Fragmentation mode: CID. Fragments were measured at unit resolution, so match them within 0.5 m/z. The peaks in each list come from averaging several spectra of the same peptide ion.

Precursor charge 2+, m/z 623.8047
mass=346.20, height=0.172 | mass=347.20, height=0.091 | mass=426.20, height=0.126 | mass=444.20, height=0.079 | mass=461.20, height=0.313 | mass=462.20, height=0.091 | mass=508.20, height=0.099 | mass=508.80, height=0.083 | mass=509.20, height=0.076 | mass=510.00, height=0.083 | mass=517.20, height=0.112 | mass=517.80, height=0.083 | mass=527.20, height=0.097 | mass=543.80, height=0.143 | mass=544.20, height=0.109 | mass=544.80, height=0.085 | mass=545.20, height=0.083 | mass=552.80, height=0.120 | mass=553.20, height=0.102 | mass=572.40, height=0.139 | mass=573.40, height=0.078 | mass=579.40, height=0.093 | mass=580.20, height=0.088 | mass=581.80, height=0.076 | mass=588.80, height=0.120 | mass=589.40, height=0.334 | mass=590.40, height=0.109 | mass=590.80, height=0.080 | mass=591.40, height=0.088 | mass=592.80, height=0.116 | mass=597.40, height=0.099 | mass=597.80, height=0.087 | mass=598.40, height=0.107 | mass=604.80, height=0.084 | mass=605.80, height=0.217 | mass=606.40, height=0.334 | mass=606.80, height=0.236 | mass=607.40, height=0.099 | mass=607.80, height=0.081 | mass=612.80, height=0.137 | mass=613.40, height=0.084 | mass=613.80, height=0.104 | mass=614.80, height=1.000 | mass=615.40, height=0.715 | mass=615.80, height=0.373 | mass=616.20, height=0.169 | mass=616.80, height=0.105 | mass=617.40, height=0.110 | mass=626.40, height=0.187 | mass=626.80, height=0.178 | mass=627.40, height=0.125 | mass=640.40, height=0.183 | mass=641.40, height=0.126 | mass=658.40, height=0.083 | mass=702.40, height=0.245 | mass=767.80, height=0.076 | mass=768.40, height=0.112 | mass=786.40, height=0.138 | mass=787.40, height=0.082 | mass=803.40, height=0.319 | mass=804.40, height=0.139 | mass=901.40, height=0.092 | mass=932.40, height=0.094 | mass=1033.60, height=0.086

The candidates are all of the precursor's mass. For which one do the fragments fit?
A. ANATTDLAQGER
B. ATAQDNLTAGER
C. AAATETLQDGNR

C = AAATETLQDGNR. The b and y ions that match come to 0 for A, 0 for B and 14 for C.

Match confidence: 99%
Fragment annotation:
614.80 → p-18(2+)
589.40 → y5
803.40 → y7
461.20 → y4
702.40 → y6
640.40 → b7-18
346.20 → y3
804.40 → y7 iso1
786.40 → b8
426.20 → b5-18
552.80 → y10(2+)
768.40 → b8-18
590.40 → y5 iso1
527.20 → b6-18
932.40 → y8
901.40 → b9
462.20 → y4 iso1
1033.60 → y9
658.40 → b7
787.40 → b8 iso1